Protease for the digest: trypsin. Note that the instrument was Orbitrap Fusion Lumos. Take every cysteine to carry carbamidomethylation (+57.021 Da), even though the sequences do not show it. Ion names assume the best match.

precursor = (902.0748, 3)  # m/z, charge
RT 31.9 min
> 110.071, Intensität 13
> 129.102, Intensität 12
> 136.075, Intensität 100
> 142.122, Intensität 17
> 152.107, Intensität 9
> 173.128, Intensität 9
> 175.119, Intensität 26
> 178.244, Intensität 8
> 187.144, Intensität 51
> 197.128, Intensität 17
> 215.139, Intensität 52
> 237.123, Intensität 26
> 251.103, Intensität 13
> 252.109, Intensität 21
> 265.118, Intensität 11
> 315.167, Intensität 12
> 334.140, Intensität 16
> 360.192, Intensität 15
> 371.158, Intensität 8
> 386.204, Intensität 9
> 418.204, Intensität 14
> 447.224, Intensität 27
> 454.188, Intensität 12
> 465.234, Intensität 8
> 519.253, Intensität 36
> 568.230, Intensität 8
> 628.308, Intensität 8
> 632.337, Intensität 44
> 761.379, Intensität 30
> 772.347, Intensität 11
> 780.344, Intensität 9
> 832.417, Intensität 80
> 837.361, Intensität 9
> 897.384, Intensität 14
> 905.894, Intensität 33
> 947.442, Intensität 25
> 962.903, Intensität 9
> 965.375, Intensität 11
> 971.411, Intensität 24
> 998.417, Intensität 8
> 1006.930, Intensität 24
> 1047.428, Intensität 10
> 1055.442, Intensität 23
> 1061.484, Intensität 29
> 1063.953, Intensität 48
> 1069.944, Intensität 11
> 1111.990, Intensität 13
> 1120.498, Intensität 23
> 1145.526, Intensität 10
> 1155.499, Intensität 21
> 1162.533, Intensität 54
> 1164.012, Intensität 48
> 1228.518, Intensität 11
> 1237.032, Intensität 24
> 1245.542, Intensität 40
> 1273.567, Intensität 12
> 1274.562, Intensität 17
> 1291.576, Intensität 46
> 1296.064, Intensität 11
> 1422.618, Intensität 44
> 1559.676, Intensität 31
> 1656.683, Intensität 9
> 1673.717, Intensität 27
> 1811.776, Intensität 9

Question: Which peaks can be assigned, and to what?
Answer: 110.071 [imm. H]; 136.075 [imm. Y]; 175.119 [y1]; 187.144 [a2]; 197.128 [b2-H2O]; 215.139 [b2]; 237.123 [int TY-CO]; 251.103 [int YS]; 252.109 [int HN]; 265.118 [int TY]; 315.167 [int SIN]; 360.192 [b3-H2O]; 386.204 [int SINA]; 418.204 [y3]; 447.224 [b4-H2O]; 454.188 [int NAMH]; 465.234 [b4]; 519.253 [y4]; 632.337 [y5]; 761.379 [y6]; 780.344 [y13^2+]; 832.417 [y7]; 837.361 [y14^2+]; 897.384 [y15-NH3^2+]; 905.894 [y15^2+]; 947.442 [y8]; 962.903 [y16-NH3^2+]; 971.411 [y16^2+]; 998.417 [y17-NH3^2+]; 1006.930 [y17^2+]; 1055.442 [y18-NH3^2+]; 1061.484 [y9]; 1063.953 [y18^2+]; 1111.990 [y19-NH3^2+]; 1120.498 [y19^2+]; 1155.499 [y20-NH3^2+]; 1162.533 [y10]; 1164.012 [y20^2+]; 1237.032 [y21-NH3^2+]; 1245.542 [y21^2+]; 1273.567 [y11-H2O]; 1274.562 [y11-H2O iso1]; 1291.576 [y11]; 1296.064 [y22^2+]; 1422.618 [y12]; 1559.676 [y13]; 1656.683 [y14-NH3]; 1673.717 [y14]

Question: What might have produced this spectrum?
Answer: LTYSINAMHNHMETNDAEITNER
Est. probability: 0.99
Alternative assignments: -

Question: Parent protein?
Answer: TonB-dependent receptor (CTM46_01760, A0A2D3LID0), residues 269 to 291; the same sequence is also encoded elsewhere (other genes: 2).

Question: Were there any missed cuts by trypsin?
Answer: There are none.

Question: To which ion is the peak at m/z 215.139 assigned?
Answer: The signal at m/z 215.139 is annotated b2: the first 2 residues (LT), charge 1+.

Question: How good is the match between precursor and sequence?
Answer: Since the calculated m/z is 902.0745, the error works out to +0.3 ppm.